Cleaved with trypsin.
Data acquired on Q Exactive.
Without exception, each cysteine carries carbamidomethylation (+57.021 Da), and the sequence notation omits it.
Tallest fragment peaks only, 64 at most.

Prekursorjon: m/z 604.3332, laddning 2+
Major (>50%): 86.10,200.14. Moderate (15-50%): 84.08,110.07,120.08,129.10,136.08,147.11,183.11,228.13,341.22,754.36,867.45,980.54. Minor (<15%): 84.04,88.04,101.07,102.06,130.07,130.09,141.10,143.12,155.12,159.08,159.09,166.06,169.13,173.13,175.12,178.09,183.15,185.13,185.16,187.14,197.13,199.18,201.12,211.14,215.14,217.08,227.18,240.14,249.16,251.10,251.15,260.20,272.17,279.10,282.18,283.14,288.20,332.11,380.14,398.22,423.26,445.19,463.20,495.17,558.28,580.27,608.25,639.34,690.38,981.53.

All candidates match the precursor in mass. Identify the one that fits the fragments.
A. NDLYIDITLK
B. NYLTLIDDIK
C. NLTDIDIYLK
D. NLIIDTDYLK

NLIIDTDYLK, candidate D. b and y ions with a match: 2 for A, 2 for B, 5 for C and 9 for D.

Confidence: very strong
Matched peaks: Imm-K-NH3 84.08, Imm-L/I 86.10, Imm-D 88.04, y1-H2O 129.10, y1-NH3 130.09, Imm-Y 136.08, y1 147.11, int LI-CO 199.18, a2 200.14, int DT 217.08, int LI 227.18, b2 228.13, y2 260.20, int DY 279.10, int DTD 332.11, b3 341.22, int TDY 380.14, y3 423.26, int IDTD 445.19, int DTDY 495.17, y5 639.34, y6 754.36, y7 867.45, y8 980.54